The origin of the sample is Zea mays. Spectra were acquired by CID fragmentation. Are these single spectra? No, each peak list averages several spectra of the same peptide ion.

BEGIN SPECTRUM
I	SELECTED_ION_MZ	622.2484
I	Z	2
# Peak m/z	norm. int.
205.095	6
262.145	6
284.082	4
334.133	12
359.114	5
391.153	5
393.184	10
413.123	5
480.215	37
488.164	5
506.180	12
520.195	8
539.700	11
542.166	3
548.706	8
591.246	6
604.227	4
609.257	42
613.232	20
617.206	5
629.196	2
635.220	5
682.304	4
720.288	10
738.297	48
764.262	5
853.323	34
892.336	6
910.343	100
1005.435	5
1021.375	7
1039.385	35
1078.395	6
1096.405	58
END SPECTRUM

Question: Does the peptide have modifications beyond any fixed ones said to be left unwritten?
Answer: Negative.

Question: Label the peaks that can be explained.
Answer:
262.145,y2
393.184,y3
480.215,y4
609.257,y5
738.297,y6
853.323,y7
910.343,y8
1039.385,y9
520.195,y9 2+
1096.405,y10
548.706,y10 2+
205.095,b2
334.133,b3
391.153,b4
506.180,b5
635.220,b6
764.262,b7
591.246,y5-H2O
720.288,y6-H2O
892.336,y8-H2O
1021.375,y9-H2O
1078.395,y10-H2O
539.700,y10-H2O 2+
617.206,b6-H2O
613.232,parent-H2O 2+
359.114,int(GEGD)

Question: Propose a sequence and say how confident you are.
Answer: FGEGDEESMSR
Confidence: 99%

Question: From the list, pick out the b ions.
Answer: b2, b3, b4, b5, b6 and b7.

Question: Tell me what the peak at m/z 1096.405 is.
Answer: The ion observed at m/z 1096.405 is y10. It represents the last 10 residues (GEGDEESMSR), charge 1+.